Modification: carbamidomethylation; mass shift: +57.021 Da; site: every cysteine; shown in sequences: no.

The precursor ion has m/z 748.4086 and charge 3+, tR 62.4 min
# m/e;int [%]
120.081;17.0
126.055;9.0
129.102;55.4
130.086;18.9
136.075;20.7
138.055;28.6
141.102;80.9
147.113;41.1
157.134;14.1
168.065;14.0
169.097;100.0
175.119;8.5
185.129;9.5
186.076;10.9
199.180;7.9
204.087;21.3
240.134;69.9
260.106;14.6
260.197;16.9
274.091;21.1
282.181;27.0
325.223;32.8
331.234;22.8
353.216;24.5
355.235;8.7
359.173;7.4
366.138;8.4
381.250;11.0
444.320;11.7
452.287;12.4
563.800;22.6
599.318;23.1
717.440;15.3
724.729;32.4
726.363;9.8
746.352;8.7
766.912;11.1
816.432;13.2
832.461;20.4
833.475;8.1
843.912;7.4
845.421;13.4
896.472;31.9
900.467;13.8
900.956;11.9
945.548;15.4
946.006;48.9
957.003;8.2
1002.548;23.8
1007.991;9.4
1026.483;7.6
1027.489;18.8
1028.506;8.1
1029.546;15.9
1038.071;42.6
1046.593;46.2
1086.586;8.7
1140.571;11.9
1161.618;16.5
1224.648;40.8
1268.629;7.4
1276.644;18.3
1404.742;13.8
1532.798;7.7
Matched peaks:
129.102: y1-H2O
130.086: y1-NH3
141.102: a2
147.113: y1
157.134: int. AI-CO
169.097: b2
185.129: int. AI
240.134: b3
260.106: int. VC
260.197: y2
282.181: int. PAI
325.223: a4
331.234: y3
353.216: b4
359.173: int. VCV
381.250: int. PAIV
444.320: y4
452.287: b5
599.318: b11^2
717.440: y6
724.729: y19^3
832.461: y7
843.912: b15^2
896.472: y15^2
945.548: y8
946.006: y16^2
957.003: b17^2
1002.548: y17^2
1038.071: y18^2
1046.593: y9
1086.586: y19^2
1161.618: y10
1276.644: y11
1404.742: y12
Top candidate: APAIVCVKKDN[Deamidated]TIDCIIAIK (confidence 99%)
Formula: C98H171N25O30S2
Calculated mass: 2242.2065 Da
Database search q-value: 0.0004
Measured neutral mass: 2242.204 Da

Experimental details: Source organism: Dicentrarchus labrax. Digestion was done with trypsin. What were the spectra measured on? Orbitrap Exploris 480.